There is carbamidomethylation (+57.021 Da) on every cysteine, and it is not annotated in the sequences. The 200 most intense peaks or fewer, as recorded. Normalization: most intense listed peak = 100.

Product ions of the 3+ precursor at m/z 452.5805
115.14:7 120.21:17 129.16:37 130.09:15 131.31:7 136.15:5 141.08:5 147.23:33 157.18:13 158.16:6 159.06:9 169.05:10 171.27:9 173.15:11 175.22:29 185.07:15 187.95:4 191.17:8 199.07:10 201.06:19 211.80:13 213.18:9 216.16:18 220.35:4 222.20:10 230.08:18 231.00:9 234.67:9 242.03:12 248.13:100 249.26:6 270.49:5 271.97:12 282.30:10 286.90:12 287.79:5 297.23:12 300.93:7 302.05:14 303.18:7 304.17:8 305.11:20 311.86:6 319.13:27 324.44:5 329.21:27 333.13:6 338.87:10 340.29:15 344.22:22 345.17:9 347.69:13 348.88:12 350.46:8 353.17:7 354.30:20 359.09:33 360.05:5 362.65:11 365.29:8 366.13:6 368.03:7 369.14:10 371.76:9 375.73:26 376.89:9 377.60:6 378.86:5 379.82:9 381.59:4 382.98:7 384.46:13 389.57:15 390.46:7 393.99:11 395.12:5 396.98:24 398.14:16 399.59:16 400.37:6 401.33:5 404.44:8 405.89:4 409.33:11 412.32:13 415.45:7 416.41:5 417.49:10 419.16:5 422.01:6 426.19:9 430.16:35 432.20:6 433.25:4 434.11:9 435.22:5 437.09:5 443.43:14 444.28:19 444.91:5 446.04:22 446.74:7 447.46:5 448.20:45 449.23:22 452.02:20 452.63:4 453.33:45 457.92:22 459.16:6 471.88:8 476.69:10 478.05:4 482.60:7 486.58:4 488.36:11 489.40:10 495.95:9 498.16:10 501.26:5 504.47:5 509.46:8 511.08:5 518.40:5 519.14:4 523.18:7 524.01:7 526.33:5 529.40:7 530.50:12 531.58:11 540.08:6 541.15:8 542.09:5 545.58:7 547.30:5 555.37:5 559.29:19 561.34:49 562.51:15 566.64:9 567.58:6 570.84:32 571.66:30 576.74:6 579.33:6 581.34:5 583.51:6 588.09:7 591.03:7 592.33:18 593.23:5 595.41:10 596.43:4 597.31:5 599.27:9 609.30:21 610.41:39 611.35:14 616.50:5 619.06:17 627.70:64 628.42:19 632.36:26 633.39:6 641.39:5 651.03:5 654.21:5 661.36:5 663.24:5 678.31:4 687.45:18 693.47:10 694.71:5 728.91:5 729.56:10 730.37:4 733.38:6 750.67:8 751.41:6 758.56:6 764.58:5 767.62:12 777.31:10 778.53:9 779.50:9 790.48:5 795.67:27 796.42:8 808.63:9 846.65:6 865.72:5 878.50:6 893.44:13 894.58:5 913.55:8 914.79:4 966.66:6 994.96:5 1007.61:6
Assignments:
147.23	y1
248.13	y2
448.20	y4
561.34	y5
632.36	y6
729.56	y7
365.29	y7^2
913.55	y9
570.84	y11^2
627.70	y12^2
216.16	b2
129.16	y1-18
562.51	y5 13C
633.39	y6 13C
730.37	y7 13C
Peptide call: TNARPSPALAETK
P(correct): 99%
Precursor mass error: -0.6 ppm
Bond coverage: 9 of 12
Protein's organism: Methylorubrum extorquens

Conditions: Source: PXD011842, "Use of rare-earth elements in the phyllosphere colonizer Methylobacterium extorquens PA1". Derived from Methylorubrum extorquens PA1. The sample: strain: PA1; material: bacterial cells. Protease: trypsin. The instrument was Orbitrap Fusion, and the fragmentation method was HCD. MS2 resolution: low (0.5 m/z tolerance).